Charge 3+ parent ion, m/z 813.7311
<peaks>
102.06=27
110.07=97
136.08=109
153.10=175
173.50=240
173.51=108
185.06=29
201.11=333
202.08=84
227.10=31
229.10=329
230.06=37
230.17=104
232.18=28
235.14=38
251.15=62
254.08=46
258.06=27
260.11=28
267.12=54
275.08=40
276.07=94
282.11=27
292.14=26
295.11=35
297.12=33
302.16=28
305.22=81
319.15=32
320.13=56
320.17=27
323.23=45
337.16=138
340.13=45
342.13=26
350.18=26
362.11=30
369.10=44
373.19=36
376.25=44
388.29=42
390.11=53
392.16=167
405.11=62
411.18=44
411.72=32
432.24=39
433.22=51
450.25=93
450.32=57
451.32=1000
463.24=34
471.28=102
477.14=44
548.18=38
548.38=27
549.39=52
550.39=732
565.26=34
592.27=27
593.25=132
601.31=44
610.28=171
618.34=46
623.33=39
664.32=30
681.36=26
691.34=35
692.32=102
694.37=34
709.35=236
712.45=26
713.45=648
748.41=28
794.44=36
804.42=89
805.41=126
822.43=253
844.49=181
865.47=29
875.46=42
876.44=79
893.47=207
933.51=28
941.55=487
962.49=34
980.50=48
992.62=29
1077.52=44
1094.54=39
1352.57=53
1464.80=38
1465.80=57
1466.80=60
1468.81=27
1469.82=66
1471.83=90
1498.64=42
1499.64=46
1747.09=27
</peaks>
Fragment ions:
mz,ion
451.32,y1 +K(tmtpro)
550.39,y2 +V
713.45,y3 +Y
844.49,y4 +M
941.55,y5 +P
471.28,y5 2+
337.16,b3 +QAH
450.25,b4 +L
610.28,b5 +C(cam)
709.35,b6 +V
822.43,b7 +L
411.72,b7 2+
893.47,b8 +A
980.50,b9 +S
1094.54,b10 +N
1498.64,b13 +C(cam)DE
664.32,y8-H2O 2+
319.15,b3-H2O
320.13,b3-NH3
432.24,b4-H2O
433.22,b4-NH3
592.27,b5-H2O
593.25,b5-NH3
691.34,b6-H2O
692.32,b6-NH3
804.42,b7-H2O
805.41,b7-NH3
875.46,b8-H2O
876.44,b8-NH3
962.49,b9-H2O
1077.52,b10-NH3
1352.57,b12-NH3
681.36,a6
794.44,a7
865.47,a8
201.11,internal-PM-CO
202.08,internal-SN
227.10,internal-EP
229.10,internal-PM
251.15,internal-HL
260.11,internal-C(cam)V
267.12,internal-MY-CO
275.08,internal-NC(cam)
276.07,internal-C(cam)D
295.11,internal-MY
342.13,internal-DEP
362.11,internal-SNC(cam)
373.19,internal-LC(cam)V
390.11,internal-NC(cam)D
392.16,internal-PMY
405.11,internal-C(cam)DE
411.18,internal-HLC(cam)
477.14,internal-SNC(cam)D
102.06,imm. E
110.07,imm. H
136.08,imm. Y
305.22,whole tag
1499.64,b13 13C
Peptide call: QAHLC(cam)VLASNC(cam)DEPMYVK(tmtpro)
Estimated confidence: 99%
PTMs: carbamidomethylation on C5, carbamidomethylation on C11 and a TMTpro tag on K18 | Intensity explained: 78% | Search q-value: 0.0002 | Observed mass: 2438.171 Da | Stretches of unproven order: Q1-H3, C11-E13

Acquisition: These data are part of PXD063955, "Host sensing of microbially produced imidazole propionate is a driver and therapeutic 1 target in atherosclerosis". Source species: Mus musculus. The sample was digested using trypsin. MS2 spectra: HCD, acquired on Orbitrap Fusion.